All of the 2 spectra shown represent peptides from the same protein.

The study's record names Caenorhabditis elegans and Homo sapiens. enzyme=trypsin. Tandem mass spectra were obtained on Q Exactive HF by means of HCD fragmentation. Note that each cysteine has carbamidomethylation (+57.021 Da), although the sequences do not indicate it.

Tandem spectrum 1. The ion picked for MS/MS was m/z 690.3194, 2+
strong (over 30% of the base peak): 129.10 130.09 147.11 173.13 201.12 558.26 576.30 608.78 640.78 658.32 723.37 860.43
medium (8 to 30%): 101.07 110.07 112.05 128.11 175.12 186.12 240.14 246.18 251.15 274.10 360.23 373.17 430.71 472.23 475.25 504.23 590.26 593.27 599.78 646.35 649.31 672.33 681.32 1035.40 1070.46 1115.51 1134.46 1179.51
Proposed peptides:
1) VTGDM(ox)HFTDNVK, probability 99%
Explained peaks: 110.07: immonium H; 129.10: y1-H2O+; 130.09: y1-NH3+; 147.11: y1+; 173.13: a2+; 201.12: b2+; 240.14: b3-H2O+; 246.18: y2+; 274.10: int. TGD; 360.23: y3+; 373.17: b4+; 430.71: y7++; 472.23: y8-CH4SO++; 475.25: y4+; 504.23: y8++; 558.26: y10-CH4SO++; 576.30: y5+; 590.26: y10++; 593.27: b6-CH4SO+; 608.78: y11-CH4SO++; 640.78: y11++; 658.32: precursor-CH4SO++; 681.32: precursor-H2O++; 723.37: y6+; 860.43: y7+; 1070.46: b10-CH4SO+; 1115.51: y10-CH4SO+; 1134.46: b10+; 1179.51: y10+

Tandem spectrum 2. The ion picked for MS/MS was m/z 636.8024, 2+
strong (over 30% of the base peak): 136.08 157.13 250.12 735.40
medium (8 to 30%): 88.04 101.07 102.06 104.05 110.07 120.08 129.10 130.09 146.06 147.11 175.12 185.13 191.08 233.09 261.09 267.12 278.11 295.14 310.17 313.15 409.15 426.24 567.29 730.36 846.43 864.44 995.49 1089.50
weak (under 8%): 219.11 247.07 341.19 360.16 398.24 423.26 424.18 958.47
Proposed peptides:
1) NYMEPSQIYK, probability 99%
Explained peaks: 101.07: immonium Q; 102.06: immonium E; 104.05: immonium M; 129.10: y1-H2O+; 130.09: y1-NH3+; 136.08: immonium Y; 147.11: y1+; 250.12: a2+; 261.09: b2-NH3+; 278.11: b2+; 295.14: int. PSQ-H2O; 310.17: y2+; 313.15: int. PSQ; 409.15: b3+; 423.26: y3+; 426.24: int. PSQI; 735.40: y6+; 846.43: y7-H2O+; 864.44: y7+; 995.49: y8+
Probably co-isolated: AIMDIYPEGHK/2 at m/z 637.32, with 185.13: b2+; 341.19: y3+; 567.29: y5+; 730.36: y6+; 958.47: y8+; 1089.50: y9+

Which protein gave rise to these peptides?
Chitin-binding type-2 domain-containing protein (C39D10.7, Q18529, Caenorhabditis elegans).

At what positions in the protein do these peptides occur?
VTGDMHFTDNVK (191-202), NYMEPSQIYK (471-480).

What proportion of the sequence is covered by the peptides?
Coverage 2% (22/1171 residues).